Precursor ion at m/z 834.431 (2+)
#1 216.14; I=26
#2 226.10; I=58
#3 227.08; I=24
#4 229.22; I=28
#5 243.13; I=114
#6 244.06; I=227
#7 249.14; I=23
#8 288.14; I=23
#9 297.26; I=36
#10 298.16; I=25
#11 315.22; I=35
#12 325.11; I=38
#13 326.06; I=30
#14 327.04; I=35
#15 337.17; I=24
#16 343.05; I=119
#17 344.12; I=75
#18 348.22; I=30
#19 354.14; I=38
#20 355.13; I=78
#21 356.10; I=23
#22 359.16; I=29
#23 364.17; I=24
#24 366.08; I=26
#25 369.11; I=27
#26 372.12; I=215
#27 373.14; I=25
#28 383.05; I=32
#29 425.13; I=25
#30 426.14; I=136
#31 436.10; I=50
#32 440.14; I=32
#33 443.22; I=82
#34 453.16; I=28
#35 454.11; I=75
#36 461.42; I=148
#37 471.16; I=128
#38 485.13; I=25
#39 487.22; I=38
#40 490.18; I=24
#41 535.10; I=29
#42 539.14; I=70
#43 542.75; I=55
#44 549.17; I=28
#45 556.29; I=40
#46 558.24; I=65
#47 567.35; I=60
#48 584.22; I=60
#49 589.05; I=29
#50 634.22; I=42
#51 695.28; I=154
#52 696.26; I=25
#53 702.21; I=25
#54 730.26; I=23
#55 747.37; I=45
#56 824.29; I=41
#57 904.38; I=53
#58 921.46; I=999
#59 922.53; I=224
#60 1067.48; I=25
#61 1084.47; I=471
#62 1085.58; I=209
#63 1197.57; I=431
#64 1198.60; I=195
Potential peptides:
1. GANEVLYPEHAQALR | 99%
PTMs: none; Formula: C73H114N22O23; Explained intensity: 75%; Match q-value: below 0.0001; Species: Bacillus subtilis; Precursor neutral mass: 1666.847 Da; Residues the ladder does not order: G1-N3, L14-R15
Interpreted peaks:
m/z 226.10: b3-NH3
m/z 243.13: b3
m/z 288.14: y2
m/z 354.14: b4-H2O
m/z 355.13: b4-NH3
m/z 356.10: b4-NH3+i
m/z 359.16: y3
m/z 372.12: b4
m/z 373.14: b4+i
m/z 443.22: a5
m/z 453.16: b5-H2O
m/z 454.11: b5-NH3
m/z 461.42: y8(2+)
m/z 471.16: b5
m/z 487.22: y4
m/z 542.75: y9(2+)
m/z 556.29: a6
m/z 558.24: y5
m/z 567.35: b6-NH3
m/z 584.22: b6
m/z 695.28: y6
m/z 696.26: y6+i
m/z 730.26: b7-NH3
m/z 747.37: b7
m/z 824.29: y7
m/z 904.38: y8-NH3
m/z 921.46: y8
m/z 922.53: y8+i
m/z 1067.48: y9-NH3
m/z 1084.47: y9
m/z 1085.58: y9+i
m/z 1197.57: y10
m/z 1198.60: y10+i

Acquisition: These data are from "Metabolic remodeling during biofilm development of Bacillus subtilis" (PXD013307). The sample originates from Bacillus subtilis subsp. subtilis NCIB 3610 = ATCC 6051 = DSM 10. Time-resolved study of metabolic remodeling during pellicle biofilm development in Bacillus subtilis, combining metabolomics, transcriptomics and proteomics. Biofilm cells were sampled at time points from 8 to 32 hours of growth; these runs are proteomic analyses of late biofilm time points. Sample details: strain: NCIB 3610; material: pellicle biofilm cells; time: 32 h. Digestion: trypsin. Which fragmentation method? HCD. Fragments were measured at unit resolution, so match them within 0.5 m/z.